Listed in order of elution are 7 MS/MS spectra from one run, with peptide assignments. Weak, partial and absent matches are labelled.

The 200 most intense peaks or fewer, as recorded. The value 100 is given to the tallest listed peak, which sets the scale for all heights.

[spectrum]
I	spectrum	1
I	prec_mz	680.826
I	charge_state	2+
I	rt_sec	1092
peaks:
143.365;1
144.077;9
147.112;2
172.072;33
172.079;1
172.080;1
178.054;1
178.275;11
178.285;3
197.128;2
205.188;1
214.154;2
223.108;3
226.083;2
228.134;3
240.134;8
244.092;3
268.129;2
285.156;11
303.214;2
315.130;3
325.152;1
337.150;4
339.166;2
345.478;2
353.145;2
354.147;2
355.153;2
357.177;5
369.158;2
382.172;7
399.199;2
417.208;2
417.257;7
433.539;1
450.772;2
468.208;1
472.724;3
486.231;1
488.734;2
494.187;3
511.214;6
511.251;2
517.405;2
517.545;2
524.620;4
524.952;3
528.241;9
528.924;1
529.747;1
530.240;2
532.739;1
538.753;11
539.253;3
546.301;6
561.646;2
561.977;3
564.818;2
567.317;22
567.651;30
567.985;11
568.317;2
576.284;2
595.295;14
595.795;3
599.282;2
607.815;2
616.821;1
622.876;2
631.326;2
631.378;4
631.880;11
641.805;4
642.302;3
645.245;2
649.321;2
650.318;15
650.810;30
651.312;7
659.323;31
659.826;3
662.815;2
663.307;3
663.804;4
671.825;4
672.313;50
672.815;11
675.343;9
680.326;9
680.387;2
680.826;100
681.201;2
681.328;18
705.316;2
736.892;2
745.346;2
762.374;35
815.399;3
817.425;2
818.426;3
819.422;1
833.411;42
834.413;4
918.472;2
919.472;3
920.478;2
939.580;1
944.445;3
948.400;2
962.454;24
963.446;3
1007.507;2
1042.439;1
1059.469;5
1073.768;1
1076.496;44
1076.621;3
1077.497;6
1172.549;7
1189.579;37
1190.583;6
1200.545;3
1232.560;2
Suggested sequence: [+43.0058]-QLNEASEENRK - highly likely
Backbone bonds with an ion: 10 of 10; Neutral mass: 1359.637 Da; Order not shown by the fragments: none
Identified fragments: 144.077: a1+, 147.112: y1+, 172.072: b1+, 226.083: int(NE-H2O), 228.134: int(LN), 244.092: int(NE), 268.129: b2-NH3+, 285.156: b2+, 303.214: y2+, 315.130: int(NEA), 339.166: int(LNE-H2O), 357.177: int(LNE), 382.172: b3-NH3+, 399.199: b3+, 417.208: y7++, 417.257: y3+, 472.724: y8-H2O++, 511.214: b4-NH3+, 528.241: b4+, 529.747: y9-H2O++, 530.240: y9-NH3++, 538.753: y9++, 539.253: y9++ isotope, 546.301: y4+, 595.295: y10++, 595.795: y10++ isotope, 599.282: b5+, 671.825: precursor-H2O++, 672.313: precursor-NH3++, 672.815: precursor-NH3++ isotope, 675.343: y5+, 680.826: precursor++, 681.328: precursor++ isotope, 745.346: y6-NH3+, 762.374: y6+, 815.399: y7-H2O+, 833.411: y7+, 834.413: y7+ isotope, 944.445: y8-H2O+, 962.454: y8+, 1059.469: y9-NH3+, 1076.496: y9+, 1077.497: y9+ isotope, 1172.549: y10-NH3+, 1189.579: y10+, 1190.583: y10+ isotope

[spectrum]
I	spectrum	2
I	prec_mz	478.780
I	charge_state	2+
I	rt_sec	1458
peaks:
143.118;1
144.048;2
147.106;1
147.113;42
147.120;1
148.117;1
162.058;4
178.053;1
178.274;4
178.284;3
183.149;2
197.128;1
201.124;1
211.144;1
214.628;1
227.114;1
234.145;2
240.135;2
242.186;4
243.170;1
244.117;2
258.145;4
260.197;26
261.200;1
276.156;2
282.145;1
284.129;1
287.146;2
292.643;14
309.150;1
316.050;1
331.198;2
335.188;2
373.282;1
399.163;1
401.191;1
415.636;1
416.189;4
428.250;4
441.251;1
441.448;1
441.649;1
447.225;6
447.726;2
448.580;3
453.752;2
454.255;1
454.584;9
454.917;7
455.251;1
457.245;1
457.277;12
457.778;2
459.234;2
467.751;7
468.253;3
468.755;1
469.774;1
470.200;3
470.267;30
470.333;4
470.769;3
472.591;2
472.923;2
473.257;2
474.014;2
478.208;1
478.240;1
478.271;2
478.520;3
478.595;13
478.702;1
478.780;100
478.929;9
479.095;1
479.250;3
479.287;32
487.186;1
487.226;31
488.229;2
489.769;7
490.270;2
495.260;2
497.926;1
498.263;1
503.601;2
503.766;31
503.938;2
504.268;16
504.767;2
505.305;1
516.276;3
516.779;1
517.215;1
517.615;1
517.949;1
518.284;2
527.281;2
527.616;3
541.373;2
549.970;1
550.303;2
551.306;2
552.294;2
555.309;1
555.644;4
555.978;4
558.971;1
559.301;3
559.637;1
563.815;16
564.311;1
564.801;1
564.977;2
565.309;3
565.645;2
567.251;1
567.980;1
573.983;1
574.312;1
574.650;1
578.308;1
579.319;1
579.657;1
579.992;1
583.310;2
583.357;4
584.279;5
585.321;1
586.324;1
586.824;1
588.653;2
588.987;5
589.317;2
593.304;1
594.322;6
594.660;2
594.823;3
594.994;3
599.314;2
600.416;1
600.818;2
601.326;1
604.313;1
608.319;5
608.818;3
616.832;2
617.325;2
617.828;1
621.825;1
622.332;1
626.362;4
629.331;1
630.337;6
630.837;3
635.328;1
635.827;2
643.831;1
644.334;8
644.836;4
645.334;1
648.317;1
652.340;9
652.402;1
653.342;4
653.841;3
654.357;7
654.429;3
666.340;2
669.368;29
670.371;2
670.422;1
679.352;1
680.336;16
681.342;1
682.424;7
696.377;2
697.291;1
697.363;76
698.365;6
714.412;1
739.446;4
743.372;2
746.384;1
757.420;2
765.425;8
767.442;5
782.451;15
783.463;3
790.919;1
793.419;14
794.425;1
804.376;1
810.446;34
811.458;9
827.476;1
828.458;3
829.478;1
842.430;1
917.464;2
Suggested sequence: [+43.0058]-SREAPILK - more likely than not
Neutral mass: 955.545 Da
Identified fragments: 147.113: y1+, 148.117: y1+ isotope, 183.149: int(PI-CO), 211.144: int(PI), 242.186: y2-H2O+, 243.170: y2-NH3+, 244.117: b4++, 260.197: y2+, 261.200: y2+ isotope, 284.129: b5-NH3++, 287.146: b2+, 292.643: b5++, 373.282: y3+, 399.163: b3-NH3+, 416.189: b3+, 459.234: a4+, 469.774: precursor-H2O++, 470.200: b4-NH3+, 470.267: precursor-NH3++, 470.333: y4+, 470.769: precursor-NH3++ isotope, 478.780: precursor++, 487.226: b4+, 488.229: b4+ isotope, 541.373: y5+, 567.251: b5-NH3+, 584.279: b5+, 652.402: y6-H2O+, 669.368: a6+, 670.371: a6+ isotope, 679.352: b6-H2O+, 680.336: b6-NH3+, 681.342: b6-NH3+ isotope, 697.363: b6+, 698.365: b6+ isotope, 782.451: a7+, 793.419: b7-NH3+, 794.425: b7-NH3+ isotope, 810.446: b7+

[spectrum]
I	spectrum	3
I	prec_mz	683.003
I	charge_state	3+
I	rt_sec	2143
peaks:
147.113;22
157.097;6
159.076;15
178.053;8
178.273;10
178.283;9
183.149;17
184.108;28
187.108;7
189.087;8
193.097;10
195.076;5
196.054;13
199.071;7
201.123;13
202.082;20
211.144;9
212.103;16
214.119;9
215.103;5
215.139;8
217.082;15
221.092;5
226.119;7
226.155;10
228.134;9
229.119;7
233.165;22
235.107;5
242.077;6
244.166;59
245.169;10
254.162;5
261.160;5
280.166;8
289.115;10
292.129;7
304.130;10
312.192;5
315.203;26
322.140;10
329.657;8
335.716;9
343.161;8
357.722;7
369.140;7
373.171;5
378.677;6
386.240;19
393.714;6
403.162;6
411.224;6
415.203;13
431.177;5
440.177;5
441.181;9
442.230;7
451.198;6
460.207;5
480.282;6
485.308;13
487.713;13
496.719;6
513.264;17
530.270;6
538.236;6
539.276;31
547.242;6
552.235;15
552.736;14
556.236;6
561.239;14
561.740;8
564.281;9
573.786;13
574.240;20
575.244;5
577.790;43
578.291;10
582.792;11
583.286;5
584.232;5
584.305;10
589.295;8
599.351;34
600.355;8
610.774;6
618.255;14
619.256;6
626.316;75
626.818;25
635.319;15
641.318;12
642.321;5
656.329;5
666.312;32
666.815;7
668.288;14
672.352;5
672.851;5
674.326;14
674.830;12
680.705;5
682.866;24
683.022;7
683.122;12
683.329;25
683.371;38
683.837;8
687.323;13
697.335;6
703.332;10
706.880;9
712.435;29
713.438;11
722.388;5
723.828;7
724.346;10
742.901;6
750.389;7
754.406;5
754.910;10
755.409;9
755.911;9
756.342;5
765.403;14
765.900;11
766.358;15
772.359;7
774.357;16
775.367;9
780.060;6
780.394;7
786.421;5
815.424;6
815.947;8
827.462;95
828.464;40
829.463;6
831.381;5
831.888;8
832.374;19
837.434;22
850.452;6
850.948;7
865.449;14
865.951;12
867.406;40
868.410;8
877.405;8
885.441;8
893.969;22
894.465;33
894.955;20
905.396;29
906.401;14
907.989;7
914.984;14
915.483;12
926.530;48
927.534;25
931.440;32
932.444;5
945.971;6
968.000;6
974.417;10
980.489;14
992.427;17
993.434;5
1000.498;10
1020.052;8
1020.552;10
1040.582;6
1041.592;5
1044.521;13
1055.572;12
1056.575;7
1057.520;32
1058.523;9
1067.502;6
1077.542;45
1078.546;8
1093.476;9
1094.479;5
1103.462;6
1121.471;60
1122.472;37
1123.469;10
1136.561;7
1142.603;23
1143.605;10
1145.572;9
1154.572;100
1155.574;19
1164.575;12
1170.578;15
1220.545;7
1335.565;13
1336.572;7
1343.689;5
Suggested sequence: TGTC[+57.0215]RIS[-18.0106]M[+15.9949]SEVDLNVAAPK - about even; alternatively TGT[-18.0106]C[+57.0215]RISM[+15.9949]SEVDLNVAAPK - less likely
Positional isomers that this scan does not fully resolve.
Neutral mass: 2045.987 Da
Identified fragments for the first candidate: 147.113: y1+, 159.076: b2+, 226.155: y2-H2O+, 244.166: y2+, 245.169: y2+ isotope, 315.203: y3+, 343.161: int(DLN), 386.240: y4+, 431.177: int(SEVD), 442.230: int(VDLN), 485.308: y5+, 487.713: b9-H2O++, 496.719: b9++, 552.235: b10-H2O++, 552.736: b10-H2O++ isotope, 561.239: b10++, 561.740: b10++ isotope, 599.351: y6+, 600.355: y6+ isotope, 610.774: b11++, 668.288: b12++, 712.435: y7+, 713.438: y7+ isotope, 827.462: y8+, 828.464: y8+ isotope, 829.463: y8+ 2nd isotope, 831.381: b15++, 831.888: b15++ isotope, 877.405: a8+, 885.441: y16-H2O++, 905.396: b8+, 906.401: b8+ isotope, 926.530: y9+, 927.534: y9+ isotope, 974.417: b9-H2O+, 992.427: b9+, 993.434: b9+ isotope, 1055.572: y10+, 1056.575: y10+ isotope, 1093.476: a10+, 1094.479: a10+ isotope, 1103.462: b10-H2O+, 1121.471: b10+, 1122.472: b10+ isotope, 1123.469: b10+ 2nd isotope, 1142.603: y11+, 1143.605: y11+ isotope, 1220.545: b11+, 1335.565: b12+, 1336.572: b12+ isotope

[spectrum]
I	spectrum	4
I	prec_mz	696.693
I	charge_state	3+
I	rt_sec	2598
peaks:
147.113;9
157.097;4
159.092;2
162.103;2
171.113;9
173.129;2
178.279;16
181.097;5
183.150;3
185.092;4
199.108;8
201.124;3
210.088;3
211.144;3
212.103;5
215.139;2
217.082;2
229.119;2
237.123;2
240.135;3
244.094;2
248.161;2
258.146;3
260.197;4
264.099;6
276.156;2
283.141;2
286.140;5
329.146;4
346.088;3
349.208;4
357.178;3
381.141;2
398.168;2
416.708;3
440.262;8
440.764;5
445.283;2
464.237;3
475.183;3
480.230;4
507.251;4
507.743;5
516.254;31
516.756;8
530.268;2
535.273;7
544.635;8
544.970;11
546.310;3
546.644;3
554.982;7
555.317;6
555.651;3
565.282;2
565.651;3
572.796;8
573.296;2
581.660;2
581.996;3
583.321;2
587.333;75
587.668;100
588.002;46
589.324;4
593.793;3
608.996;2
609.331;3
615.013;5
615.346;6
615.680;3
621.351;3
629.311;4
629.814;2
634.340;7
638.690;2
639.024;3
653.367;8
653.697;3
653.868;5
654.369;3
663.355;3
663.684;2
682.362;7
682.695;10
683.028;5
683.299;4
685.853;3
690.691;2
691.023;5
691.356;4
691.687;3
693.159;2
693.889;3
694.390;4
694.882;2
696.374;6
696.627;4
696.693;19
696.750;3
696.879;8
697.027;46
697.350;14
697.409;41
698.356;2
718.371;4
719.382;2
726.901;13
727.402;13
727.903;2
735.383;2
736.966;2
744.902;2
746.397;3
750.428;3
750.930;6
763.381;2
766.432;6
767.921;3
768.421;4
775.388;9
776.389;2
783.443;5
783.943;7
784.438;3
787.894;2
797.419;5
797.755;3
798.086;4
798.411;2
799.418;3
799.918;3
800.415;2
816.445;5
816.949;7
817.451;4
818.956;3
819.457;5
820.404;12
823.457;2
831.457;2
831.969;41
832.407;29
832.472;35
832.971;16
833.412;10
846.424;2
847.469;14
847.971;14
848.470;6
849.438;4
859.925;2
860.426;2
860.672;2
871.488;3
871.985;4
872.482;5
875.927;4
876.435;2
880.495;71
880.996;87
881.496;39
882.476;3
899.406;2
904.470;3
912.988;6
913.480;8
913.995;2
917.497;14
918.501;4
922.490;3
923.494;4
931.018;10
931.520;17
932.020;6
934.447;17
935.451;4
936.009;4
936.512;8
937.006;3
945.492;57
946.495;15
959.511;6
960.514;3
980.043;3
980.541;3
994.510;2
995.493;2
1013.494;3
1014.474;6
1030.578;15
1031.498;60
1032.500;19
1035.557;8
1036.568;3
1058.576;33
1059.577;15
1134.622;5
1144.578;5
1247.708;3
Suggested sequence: [+43.0058]-GYMGHLTRVAGALVQNTEK - less likely
Neutral mass: 2087.057 Da
Identified fragments: 147.113: y1+, 237.123: y4-H2O++, 258.146: y2-H2O+, 264.099: b2+, 276.156: y2+, 480.230: b8++, 565.282: b10++, 593.793: b11++, 608.996: y17+++, 609.331: y17+++ isotope, 629.311: b12++, 629.814: b12++ isotope, 663.355: y18+++, 663.684: y18+++ isotope, 685.853: b13++, 690.691: precursor-H2O+++, 691.023: precursor-NH3+++, 691.356: precursor-NH3+++ isotope, 691.687: precursor-NH3+++ 2nd isotope, 693.889: y13++, 694.390: y13++ isotope, 696.693: precursor+++, 697.027: precursor+++ isotope, 718.371: y6+, 735.383: b14++, 750.428: y14++, 750.930: y14++ isotope, 799.418: b15++, 799.918: b15++ isotope, 800.415: b15++ 2nd isotope, 818.956: y15++, 819.457: y15++ isotope, 831.457: y7+, 847.469: y16++, 847.971: y16++ isotope, 848.470: y16++ 2nd isotope, 904.470: y17-NH3++, 912.988: y17++, 959.511: y9+, 960.514: y9+ isotope, 994.510: y18++

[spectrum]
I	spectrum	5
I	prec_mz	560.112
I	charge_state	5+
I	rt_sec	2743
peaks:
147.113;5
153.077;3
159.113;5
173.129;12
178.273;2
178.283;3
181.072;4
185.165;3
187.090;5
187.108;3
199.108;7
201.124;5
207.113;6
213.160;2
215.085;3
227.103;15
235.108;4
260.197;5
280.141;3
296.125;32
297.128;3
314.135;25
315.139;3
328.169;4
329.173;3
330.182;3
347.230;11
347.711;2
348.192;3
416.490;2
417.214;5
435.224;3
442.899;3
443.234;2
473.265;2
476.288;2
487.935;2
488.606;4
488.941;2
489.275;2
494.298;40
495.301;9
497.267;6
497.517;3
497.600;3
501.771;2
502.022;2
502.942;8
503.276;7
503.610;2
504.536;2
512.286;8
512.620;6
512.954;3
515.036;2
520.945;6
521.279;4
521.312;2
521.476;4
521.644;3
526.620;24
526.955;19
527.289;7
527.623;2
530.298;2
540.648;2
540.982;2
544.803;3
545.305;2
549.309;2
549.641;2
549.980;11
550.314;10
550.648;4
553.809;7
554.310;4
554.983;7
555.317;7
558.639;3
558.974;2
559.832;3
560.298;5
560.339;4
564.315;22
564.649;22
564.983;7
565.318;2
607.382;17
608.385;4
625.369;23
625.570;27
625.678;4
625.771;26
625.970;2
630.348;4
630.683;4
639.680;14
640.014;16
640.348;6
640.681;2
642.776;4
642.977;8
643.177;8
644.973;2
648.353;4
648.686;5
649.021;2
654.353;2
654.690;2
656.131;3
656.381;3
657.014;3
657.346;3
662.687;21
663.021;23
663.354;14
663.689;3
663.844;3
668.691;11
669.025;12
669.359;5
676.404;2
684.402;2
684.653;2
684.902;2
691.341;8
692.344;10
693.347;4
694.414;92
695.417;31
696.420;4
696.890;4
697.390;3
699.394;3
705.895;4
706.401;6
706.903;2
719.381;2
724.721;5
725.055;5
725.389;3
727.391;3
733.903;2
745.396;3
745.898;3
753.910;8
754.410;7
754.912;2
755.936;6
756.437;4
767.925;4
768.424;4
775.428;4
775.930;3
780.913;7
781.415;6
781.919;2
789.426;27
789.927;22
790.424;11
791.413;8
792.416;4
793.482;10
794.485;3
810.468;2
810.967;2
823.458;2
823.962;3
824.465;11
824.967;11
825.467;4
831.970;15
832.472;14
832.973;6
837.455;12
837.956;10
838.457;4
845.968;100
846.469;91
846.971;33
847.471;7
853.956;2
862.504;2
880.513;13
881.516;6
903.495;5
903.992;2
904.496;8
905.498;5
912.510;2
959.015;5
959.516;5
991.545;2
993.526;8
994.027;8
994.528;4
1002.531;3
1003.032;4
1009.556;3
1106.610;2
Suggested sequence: [+43.0058]-HVYFRSLGPRIHALPESVSIFSLK - highly likely
Backbone bonds with an ion: 14 of 23; Neutral mass: 2795.524 Da; Order not shown by the fragments: Y3-H12
Identified fragments: 147.113: y1+, 153.077: a1+, 159.113: int(SV-CO), 173.129: int(SL-CO), 181.072: b1+, 187.108: int(SV), 199.108: int(PE-CO), 201.124: int(SL), 207.113: int(FS-CO), 227.103: int(PE), 235.108: int(FS), 260.197: y2+, 280.141: b2+, 296.125: int(PES-H2O), 297.128: int(PES-H2O) isotope, 314.135: int(PES), 315.139: int(PES) isotope, 330.182: int(SIF-H2O), 347.230: y3+, 347.711: y6++, 348.192: int(SIF), 435.224: int(SIFS), 476.288: y4-H2O+, 494.298: y4+, 495.301: y4+ isotope, 502.942: b12+++, 503.276: b12+++ isotope, 503.610: b12+++ 2nd isotope, 526.620: b13+++, 526.955: b13+++ isotope, 527.289: b13+++ 2nd isotope, 527.623: b13+++ 3rd isotope, 544.803: y10-H2O++, 545.305: y10-H2O++ isotope, 553.809: y10++, 554.310: y10++ isotope, 564.315: b14+++, 564.649: b14+++ isotope, 564.983: b14+++ 2nd isotope, 565.318: b14+++ 3rd isotope, 607.382: y5+, 608.385: y5+ isotope, 639.680: b16+++, 640.014: b16+++ isotope, 640.348: b16+++ 2nd isotope, 640.681: b16+++ 3rd isotope, 668.691: b17+++, 669.025: b17+++ isotope, 669.359: b17+++ 2nd isotope, 676.404: y6-H2O+, 694.414: y6+, 695.417: y6+ isotope, 696.420: y6+ 2nd isotope, 745.396: b12-NH3++, 745.898: b12-NH3++ isotope, 753.910: b12++, 754.410: b12++ isotope, 754.912: b12++ 2nd isotope, 780.913: b13-NH3++, 781.415: b13-NH3++ isotope, 781.919: b13-NH3++ 2nd isotope, 789.426: b13++, 789.927: b13++ isotope, 790.424: b13++ 2nd isotope, 793.482: y7+, 794.485: y7+ isotope, 837.455: b14-NH3++, 837.956: b14-NH3++ isotope, 838.457: b14-NH3++ 2nd isotope, 845.968: b14++, 846.469: b14++ isotope, 846.971: b14++ 2nd isotope, 847.471: b14++ 3rd isotope, 862.504: y8-H2O+, 880.513: y8+, 881.516: y8+ isotope, 959.015: b16++, 959.516: b16++ isotope, 991.545: y9-H2O+, 993.526: b17-H2O++, 994.027: b17-H2O++ isotope, 994.528: b17-H2O++ 2nd isotope, 1002.531: b17++, 1003.032: b17++ isotope, 1009.556: y9+, 1106.610: y10+

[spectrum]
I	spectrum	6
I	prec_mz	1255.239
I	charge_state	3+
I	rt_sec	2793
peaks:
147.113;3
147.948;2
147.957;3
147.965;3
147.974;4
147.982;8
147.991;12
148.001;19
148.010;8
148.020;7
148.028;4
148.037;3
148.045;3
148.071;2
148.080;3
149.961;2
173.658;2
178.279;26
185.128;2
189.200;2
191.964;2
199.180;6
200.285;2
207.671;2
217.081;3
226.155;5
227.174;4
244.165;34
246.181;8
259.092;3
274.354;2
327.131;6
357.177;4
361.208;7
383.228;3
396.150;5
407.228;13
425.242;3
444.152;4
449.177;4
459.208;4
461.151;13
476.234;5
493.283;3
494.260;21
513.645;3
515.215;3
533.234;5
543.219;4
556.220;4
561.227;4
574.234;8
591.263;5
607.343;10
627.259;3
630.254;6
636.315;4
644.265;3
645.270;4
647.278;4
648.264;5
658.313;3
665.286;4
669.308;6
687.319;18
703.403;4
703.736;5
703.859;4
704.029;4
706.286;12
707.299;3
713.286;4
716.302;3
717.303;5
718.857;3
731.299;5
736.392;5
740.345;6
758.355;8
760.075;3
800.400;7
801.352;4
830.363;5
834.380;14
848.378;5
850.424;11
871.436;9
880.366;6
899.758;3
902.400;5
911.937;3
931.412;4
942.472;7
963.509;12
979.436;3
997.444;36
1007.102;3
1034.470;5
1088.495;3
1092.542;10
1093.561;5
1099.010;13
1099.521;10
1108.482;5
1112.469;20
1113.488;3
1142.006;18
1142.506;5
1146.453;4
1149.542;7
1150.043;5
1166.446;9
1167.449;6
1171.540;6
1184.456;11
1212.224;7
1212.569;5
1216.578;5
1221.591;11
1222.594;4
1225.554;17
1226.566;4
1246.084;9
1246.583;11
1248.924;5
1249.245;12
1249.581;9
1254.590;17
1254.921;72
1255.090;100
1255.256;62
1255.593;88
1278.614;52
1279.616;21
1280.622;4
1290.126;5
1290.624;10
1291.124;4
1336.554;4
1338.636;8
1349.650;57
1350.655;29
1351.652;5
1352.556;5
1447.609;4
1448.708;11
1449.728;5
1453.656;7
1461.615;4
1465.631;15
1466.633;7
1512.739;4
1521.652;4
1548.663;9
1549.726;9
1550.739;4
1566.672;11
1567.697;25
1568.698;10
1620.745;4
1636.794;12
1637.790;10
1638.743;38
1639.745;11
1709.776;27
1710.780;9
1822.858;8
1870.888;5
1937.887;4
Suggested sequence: GNGSYSVGSC[+57.0215]SQPALTPNDSFSTVAGEEINEISYPK selected as M+1 - almost certain
Backbone bonds with an ion: 20 of 35; Neutral mass: 3762.695 Da (M+1 peak); Order not shown by the fragments: G1-V7, G8-Q12, P13-A14, P17-D19, S20-F21, S22-T23
Identified fragments: 147.113: y1+, 226.155: y2-H2O+, 244.165: y2+, 327.131: int(PND), 357.177: int(EIN), 383.228: int(PALT), 407.228: y3+, 494.260: y4+, 561.227: int(PNDSF), 607.343: y5+, 647.278: b7-H2O+, 648.264: b7-NH3+, 665.286: b7+, 736.392: y6+, 850.424: y7+, 963.509: y8+, 1092.542: y9+, 1099.010: y20++, 1099.521: y20++ isotope, 1149.542: y21++, 1150.043: y21++ isotope, 1166.446: b12-H2O+, 1167.449: b12-H2O+ isotope, 1184.456: b12+, 1221.591: y10+, 1222.594: y10+ isotope, 1278.614: y11+, 1279.616: y11+ isotope, 1280.622: y11+ 2nd isotope, 1290.126: y24++, 1290.624: y24++ isotope, 1291.124: y24++ 2nd isotope, 1349.650: y12+, 1350.655: y12+ isotope, 1351.652: y12+ 2nd isotope, 1352.556: b14+, 1447.609: b15-H2O+, 1448.708: y13+, 1465.631: b15+, 1466.633: b15+ isotope, 1548.663: b16-H2O+, 1549.726: y29++, 1566.672: b16+, 1636.794: y15+, 1637.790: y15+ isotope, 1870.888: y17+

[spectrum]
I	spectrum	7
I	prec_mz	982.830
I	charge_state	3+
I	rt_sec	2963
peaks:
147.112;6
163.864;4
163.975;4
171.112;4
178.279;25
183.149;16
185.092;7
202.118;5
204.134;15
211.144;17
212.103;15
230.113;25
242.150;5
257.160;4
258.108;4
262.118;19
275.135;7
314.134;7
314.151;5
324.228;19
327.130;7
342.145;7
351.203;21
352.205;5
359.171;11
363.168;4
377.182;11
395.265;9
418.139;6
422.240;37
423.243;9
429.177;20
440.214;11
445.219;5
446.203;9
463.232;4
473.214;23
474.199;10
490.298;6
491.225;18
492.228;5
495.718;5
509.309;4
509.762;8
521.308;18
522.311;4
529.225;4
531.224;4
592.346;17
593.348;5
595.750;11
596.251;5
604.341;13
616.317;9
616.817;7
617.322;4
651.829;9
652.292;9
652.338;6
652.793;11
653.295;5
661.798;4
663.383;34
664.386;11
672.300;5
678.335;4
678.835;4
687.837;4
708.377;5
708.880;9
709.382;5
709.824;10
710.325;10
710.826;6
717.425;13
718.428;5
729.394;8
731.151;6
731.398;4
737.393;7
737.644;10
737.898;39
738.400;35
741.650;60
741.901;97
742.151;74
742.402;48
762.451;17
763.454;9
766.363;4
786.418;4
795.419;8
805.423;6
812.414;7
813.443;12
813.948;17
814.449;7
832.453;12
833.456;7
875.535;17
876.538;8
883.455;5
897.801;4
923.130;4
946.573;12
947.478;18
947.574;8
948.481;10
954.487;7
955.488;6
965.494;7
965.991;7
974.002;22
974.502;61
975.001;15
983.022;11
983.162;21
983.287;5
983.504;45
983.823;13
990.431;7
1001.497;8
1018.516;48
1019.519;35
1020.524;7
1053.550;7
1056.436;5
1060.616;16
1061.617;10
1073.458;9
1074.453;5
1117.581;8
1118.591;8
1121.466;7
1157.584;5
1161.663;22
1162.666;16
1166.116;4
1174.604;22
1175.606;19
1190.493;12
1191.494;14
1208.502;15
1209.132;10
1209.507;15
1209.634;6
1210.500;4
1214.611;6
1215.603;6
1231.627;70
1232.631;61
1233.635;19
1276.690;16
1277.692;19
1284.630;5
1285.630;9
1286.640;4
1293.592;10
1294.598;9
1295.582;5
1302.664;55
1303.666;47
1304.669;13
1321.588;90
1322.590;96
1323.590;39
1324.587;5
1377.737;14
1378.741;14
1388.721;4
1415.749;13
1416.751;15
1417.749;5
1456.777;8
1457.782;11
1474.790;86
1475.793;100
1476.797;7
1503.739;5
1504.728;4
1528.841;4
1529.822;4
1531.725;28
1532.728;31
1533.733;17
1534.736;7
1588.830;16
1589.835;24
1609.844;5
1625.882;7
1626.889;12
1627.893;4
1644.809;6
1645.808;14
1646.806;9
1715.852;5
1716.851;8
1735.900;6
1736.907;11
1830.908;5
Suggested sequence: [+43.0058]-VDC[+57.0215]LSSERMSLPLLAGGVADDINTNKK - about even
Neutral mass: 2945.468 Da
Identified fragments: 147.112: y1+, 230.113: a2+, 242.150: int(LAG), 258.108: b2+, 324.228: int(LPL), 395.265: int(PLLA), 418.139: b3+, 490.298: y4+, 495.718: b8++, 509.309: int(PLLAGG), 509.762: y9++, 531.224: b4+, 595.750: b10-H2O++, 596.251: b10-H2O++ isotope, 604.341: y5+, 616.317: y12++, 616.817: y12++ isotope, 617.322: y12++ 2nd isotope, 651.829: y13++, 652.292: b11-H2O++, 652.793: b11-H2O++ isotope, 653.295: b11-H2O++ 2nd isotope, 708.377: y14++, 709.824: b12++, 710.325: b12++ isotope, 710.826: b12++ 2nd isotope, 717.425: y6+, 718.428: y6+ isotope, 766.363: b13++, 813.443: y16++, 813.948: y16++ isotope, 814.449: y16++ 2nd isotope, 832.453: y7+, 833.456: y7+ isotope, 947.478: y8+, 948.481: y8+ isotope, 990.431: b8+, 1001.497: y9-NH3+, 1018.516: y9+, 1019.519: y9+ isotope, 1020.524: y9+ 2nd isotope, 1117.581: y10+, 1118.591: y10+ isotope, 1121.466: b9+, 1157.584: y11-NH3+, 1174.604: y11+, 1175.606: y11+ isotope, 1190.493: b10-H2O+, 1191.494: b10-H2O+ isotope, 1208.502: b10+, 1209.507: b10+ isotope, 1210.500: b10+ 2nd isotope, 1214.611: y12-NH3+, 1231.627: y12+, 1232.631: y12+ isotope, 1233.635: y12+ 2nd isotope, 1285.630: y13-NH3+, 1286.640: y13-NH3+ isotope, 1293.592: a11+, 1294.598: a11+ isotope, 1302.664: y13+, 1303.666: y13+ isotope, 1304.669: y13+ 2nd isotope, 1321.588: b11+, 1322.590: b11+ isotope, 1323.590: b11+ 2nd isotope, 1324.587: b11+ 3rd isotope, 1415.749: y14+, 1416.751: y14+ isotope, 1417.749: y14+ 2nd isotope, 1528.841: y15+, 1531.725: b13+, 1532.728: b13+ isotope, 1533.733: b13+ 2nd isotope, 1534.736: b13+ 3rd isotope, 1625.882: y16+, 1626.889: y16+ isotope, 1627.893: y16+ 2nd isotope, 1644.809: b14+, 1715.852: b15+, 1716.851: b15+ isotope

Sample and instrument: Species in the dataset: Homo sapiens and Mus musculus. Sample details: genotype: JMJD5 catalytically dead mutant. Digest: trypsin. Recorded with HCD fragmentation (instrument: Orbitrap Fusion Lumos).